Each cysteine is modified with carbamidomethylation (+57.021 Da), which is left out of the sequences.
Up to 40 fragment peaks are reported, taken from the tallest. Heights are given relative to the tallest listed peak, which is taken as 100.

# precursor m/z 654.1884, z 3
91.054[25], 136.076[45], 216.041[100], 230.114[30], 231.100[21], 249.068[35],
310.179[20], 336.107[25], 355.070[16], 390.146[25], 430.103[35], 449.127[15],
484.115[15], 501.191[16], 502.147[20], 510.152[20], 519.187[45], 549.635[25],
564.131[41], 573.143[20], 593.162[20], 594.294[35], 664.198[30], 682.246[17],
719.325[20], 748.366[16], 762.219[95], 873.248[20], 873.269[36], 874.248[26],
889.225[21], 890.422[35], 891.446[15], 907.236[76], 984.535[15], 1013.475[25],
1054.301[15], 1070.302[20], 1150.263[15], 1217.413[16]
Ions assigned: 390.146: y2 +Y(+79.97)K, 519.187: y3 +E, 762.219: y4 +Y(+79.97), 430.103: b3 +Y(+79.97)GE, 593.162: b4 +Y, 664.198: b5 +A, 907.236: b6 +Y(+79.97), 1070.302: b7 +Y, 873.248: y5-H2O, 874.248: y5-NH3, 889.225: b6-H2O, 216.041: a1, 136.076: imm Y
Sequence: Y(+79.97)GEYAY(+79.97)YEY(+79.97)EY(+79.97)K
Certainty: 98%
Competing matches: -
Modifications: phosphorylation on Y1, phosphorylation on Y6, phosphorylation on Y9 and phosphorylation on Y11
Chemical formula: C80H101N13O37P4
Calculated mass: 1959.5372 Da
Bonds covered: 8 of 11
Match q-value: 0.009
Stretches of unproven order: Y1-E3, Y11-K12

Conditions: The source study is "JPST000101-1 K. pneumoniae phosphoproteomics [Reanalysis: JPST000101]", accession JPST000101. Biological source: Klebsiella pneumoniae. Bacterial proteins digested, phosphopeptides enriched, analysed by LC-MS/MS on a TripleTOF 5600. Recorded for this sample: extract: phosphopeptide enrichment. The proteins were cleaved with trypsin. The mass spectrometer used for acquisition was TripleTOF 5600.